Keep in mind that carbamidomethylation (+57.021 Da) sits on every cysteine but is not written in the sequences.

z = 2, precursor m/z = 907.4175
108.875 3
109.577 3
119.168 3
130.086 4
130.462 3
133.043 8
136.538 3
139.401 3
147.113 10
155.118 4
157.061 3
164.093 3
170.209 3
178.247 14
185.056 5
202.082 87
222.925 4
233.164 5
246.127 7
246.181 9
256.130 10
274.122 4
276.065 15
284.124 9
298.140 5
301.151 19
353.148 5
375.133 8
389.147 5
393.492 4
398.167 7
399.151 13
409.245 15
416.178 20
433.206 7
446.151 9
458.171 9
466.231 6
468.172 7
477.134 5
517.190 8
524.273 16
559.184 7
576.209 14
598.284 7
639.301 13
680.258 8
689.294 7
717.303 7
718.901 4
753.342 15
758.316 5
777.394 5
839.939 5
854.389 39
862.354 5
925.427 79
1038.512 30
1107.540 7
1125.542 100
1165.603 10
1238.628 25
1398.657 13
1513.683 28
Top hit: SNVDCISIATNDDYVK, very strong
Modifications: only the fixed ones
Chemical formula: C75H120N20O30S
Monoisotopic mass: 1812.8200 Da
Explained intensity: 79%
Cleavages seen: 14 of 15
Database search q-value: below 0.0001
Measured neutral mass: 1812.820 Da
Stretches of unproven order: S1-N2
Assigned peaks: y_1-NH3 at 130.086, Imm-C(cam) at 133.043, y_1 at 147.113, b_2-NH3 at 185.056, b_2 at 202.082, int(CI-CO) at 246.127, y_2 at 246.181, int(CI) at 274.122, int(DC) at 276.065, b_3-NH3 at 284.124, b_3 at 301.151, int(VDC) at 375.133, int(DCI) at 389.147, b_4-H2O at 398.167, b_4-NH3 at 399.151, y_3 at 409.245, b_4 at 416.178, int(TNDD) at 446.151, y_4 at 524.273, b_5-NH3 at 559.184, b_5 at 576.209, y_5 at 639.301, b_6 at 689.294, y_6 at 753.342, b_7-H2O at 758.316, y_7 at 854.389, y_8 at 925.427, y_9 at 1038.512, y_10-H2O at 1107.540, y_10 at 1125.542, y_11 at 1238.628, y_12 at 1398.657, y_13 at 1513.683

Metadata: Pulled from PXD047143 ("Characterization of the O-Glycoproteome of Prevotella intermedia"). Organism: Prevotella intermedia ATCC 25611 = DSM 20706. The sample: strain: ATCC 25611. Peptides were generated by digestion with trypsin. Instrument: Orbitrap Fusion Lumos.